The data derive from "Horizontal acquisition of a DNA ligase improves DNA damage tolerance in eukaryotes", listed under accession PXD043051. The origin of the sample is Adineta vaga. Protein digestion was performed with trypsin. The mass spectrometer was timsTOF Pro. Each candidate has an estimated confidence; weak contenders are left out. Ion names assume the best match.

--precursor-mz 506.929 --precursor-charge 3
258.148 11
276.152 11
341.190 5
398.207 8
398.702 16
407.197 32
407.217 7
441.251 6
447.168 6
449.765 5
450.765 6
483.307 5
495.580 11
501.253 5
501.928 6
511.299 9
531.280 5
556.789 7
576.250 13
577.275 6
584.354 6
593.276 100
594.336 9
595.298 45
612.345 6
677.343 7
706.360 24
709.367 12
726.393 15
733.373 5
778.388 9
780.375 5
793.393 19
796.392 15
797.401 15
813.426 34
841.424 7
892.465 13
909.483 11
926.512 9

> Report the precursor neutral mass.
It is 1517.765 Da, since (m/z − 1.00728) × 3 gives that value.

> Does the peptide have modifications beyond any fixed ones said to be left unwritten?
Nope.

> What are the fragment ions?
[(276.15, "y2"), (407.20, "y3"), (593.28, "y4"), (706.36, "y5"), (793.39, "y6"), (511.30, "b4"), (612.35, "b5"), (726.39, "b6"), (813.43, "b7"), (407.22, "b7²⁺"), (926.51, "b8"), (556.79, "b9²⁺"), (258.15, "y2-H2O"), (576.25, "y4-NH3"), (594.34, "b5-H2O"), (709.37, "b6-NH3"), (796.39, "b7-NH3"), (398.21, "b7-H2O²⁺"), (398.70, "b7-NH3²⁺"), (909.48, "b8-NH3"), (483.31, "a4"), (584.35, "a5"), (501.25, "precursor-NH3³⁺"), (447.17, "int(WME)"), (797.40, "b7-NH3 isotope")]

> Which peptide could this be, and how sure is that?
KRPETNSIWMEK
Estimated confidence: almost certain
Other candidates: none close

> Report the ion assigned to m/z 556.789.
The ion b9²⁺ gives the peak at m/z 556.789; it corresponds to the first 9 residues (KRPETNSIW), charge 2+.